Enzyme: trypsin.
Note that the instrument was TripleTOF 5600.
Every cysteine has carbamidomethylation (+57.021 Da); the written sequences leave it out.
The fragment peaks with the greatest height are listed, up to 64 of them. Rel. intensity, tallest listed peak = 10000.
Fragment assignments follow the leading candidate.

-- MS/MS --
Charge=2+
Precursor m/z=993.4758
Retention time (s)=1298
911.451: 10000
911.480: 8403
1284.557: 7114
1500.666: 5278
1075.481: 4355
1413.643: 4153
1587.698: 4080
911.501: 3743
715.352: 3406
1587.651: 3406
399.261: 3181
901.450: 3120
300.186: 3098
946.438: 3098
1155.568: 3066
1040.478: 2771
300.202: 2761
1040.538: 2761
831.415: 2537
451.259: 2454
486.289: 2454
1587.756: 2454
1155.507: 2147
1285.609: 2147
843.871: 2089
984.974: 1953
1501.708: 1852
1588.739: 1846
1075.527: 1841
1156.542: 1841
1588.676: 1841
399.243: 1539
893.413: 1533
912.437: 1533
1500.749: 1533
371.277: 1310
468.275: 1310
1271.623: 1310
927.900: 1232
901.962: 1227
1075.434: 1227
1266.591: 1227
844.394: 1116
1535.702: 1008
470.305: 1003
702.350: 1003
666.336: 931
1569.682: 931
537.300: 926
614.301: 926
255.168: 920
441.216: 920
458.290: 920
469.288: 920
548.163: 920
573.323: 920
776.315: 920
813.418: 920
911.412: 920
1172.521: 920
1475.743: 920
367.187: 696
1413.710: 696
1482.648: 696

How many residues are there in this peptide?
Residue count: 17.

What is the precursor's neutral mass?
Evaluating 2 × (m/z − 1.00728) gives 1984.937 Da.

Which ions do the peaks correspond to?
y(3)+ +YLR 451.26, y(4)+ +M(diox) 614.30, y(5)+ +T 715.35, y(7)+ +PV 911.48, y(8)+ +E 1040.54, y(9)+ +D 1155.51, y(10)+ +E 1284.56, y(11)+ +E 1413.64, y(12)+ +S 1500.67, y(13)+ +S 1587.70, y(14)++ +V 843.87, y(15)++ +V 893.41, b(3)+ +SLV 300.19, b(4)+ +V 399.26, b(5)+ +S 486.29, b(6)+ +S 573.32, b(7)+ +E 702.35, b(8)+ +E 831.42, b(9)+ +D 946.44, b(10)+ +E 1075.48, b(11)+ +P 1172.52, b(12)+ +V 1271.62, b(14)+ +TM(diox) 1535.70, y(10)-H2O+ 1266.59, y(12)-H2O+ 1482.65, y(13)-H2O+ 1569.68, b(5)-H2O+ 468.28, b(8)-H2O+ 813.42, p-NH3++ 984.97, y(13)+ isotope 1588.68

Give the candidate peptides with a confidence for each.
SLVVSSEEDEPVTM(diox)YLR (good)